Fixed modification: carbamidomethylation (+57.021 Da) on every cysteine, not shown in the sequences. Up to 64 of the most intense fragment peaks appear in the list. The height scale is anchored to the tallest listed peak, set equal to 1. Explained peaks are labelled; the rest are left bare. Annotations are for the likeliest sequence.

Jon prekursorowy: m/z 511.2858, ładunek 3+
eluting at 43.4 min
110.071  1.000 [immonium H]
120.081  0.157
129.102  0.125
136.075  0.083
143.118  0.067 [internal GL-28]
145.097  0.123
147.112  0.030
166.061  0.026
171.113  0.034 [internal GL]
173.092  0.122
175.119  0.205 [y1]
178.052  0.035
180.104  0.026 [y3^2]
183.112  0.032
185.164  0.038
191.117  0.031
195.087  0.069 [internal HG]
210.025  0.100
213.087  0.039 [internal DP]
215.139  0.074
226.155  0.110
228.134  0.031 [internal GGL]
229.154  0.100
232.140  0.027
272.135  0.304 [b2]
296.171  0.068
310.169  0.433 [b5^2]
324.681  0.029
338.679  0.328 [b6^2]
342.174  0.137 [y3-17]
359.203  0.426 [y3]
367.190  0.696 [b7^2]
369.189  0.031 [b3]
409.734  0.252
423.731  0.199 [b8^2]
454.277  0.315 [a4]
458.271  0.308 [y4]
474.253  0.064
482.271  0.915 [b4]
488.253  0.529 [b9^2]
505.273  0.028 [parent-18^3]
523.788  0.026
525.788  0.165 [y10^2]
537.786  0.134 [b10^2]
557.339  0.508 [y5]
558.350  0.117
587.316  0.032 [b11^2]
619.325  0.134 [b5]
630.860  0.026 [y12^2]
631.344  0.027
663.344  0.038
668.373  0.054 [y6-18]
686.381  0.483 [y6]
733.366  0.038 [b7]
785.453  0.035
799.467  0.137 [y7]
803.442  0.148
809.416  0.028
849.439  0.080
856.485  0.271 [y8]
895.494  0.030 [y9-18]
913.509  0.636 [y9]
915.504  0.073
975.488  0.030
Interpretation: RDPIHGGLEVVPSR (90%)
PTMs: none | Monoisotopic mass: 1530.8267 Da | Share of listed intensity explained: 80% | Bond coverage: 11 of 13 | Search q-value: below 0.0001 | Source protein: Phosphatase (RAM_47580, A0A9R0UFK4) | Location: 210-223 | Species: Amycolatopsis mediterranei | Measured neutral mass: 1530.836 Da | Stretches of unproven order: R1-D2, P12-S13

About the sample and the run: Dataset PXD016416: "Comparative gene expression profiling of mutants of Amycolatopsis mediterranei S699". The sample material stems from Amycolatopsis mediterranei S699. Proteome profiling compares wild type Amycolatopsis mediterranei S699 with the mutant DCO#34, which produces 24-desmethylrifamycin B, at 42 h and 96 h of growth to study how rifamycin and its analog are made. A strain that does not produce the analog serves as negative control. Sample details: material: cells. The proteins underwent trypsin digestion. Data were collected on Q Exactive.